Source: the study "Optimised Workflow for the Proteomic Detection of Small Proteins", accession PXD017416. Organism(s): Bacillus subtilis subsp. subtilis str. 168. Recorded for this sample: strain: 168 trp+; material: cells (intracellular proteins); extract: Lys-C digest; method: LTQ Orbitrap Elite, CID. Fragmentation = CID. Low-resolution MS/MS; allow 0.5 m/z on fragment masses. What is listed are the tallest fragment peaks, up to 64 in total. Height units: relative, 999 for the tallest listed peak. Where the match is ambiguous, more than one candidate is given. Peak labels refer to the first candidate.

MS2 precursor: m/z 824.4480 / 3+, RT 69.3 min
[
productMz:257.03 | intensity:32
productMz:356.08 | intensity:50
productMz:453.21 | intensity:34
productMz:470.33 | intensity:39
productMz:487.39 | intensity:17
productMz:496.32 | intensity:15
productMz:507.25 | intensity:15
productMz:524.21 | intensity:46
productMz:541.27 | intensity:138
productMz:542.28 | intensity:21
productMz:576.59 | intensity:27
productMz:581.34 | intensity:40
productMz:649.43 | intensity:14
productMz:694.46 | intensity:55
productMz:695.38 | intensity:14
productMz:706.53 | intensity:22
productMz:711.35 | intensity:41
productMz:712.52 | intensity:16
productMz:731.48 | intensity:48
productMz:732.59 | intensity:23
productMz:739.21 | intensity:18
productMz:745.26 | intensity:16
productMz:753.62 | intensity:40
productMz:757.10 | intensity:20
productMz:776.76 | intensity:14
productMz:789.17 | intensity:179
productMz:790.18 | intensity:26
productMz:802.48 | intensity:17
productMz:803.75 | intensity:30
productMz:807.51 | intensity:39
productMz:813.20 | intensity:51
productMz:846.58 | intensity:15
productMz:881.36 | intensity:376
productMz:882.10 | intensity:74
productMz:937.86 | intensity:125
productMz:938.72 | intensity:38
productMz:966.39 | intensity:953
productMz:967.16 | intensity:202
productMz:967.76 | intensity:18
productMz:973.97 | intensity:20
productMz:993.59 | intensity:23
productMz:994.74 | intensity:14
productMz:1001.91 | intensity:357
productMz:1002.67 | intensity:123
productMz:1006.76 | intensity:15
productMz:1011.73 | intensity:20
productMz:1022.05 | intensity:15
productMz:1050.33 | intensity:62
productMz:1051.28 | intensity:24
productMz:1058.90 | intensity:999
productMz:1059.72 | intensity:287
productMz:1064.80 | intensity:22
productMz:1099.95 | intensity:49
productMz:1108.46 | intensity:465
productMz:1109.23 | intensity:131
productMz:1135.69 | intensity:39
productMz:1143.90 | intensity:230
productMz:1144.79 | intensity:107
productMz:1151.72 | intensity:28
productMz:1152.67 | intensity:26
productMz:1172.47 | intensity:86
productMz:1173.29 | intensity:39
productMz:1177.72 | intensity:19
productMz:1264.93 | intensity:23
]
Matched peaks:
1058.90 → y20^2+
966.39 → b11 or y18^2+
1108.46 → y21^2+
881.36 → y16^2+
1001.91 → y19^2+
1143.90 → y22^2+
789.17 → y14^2+
541.27 → b6
937.86 → y17^2+
1172.47 → y23^2+
731.48 → y6
524.21 → b6-NH3
711.35 → b8
753.62 → y13^2+
581.34 → b7-NH3
807.51 → b9-NH3
453.21 → b5-NH3
257.03 → b3
1151.72 → y10
732.59 → y6 M+1
542.28 → b6 M+1
712.52 → b8 M+1
Top candidate: [Carbamidomethyl]-AGAVNAGLLAAQILSAFDEDLARK
Probability: 75%
Close rivals: none found
Neutral mass: 2470.322 Da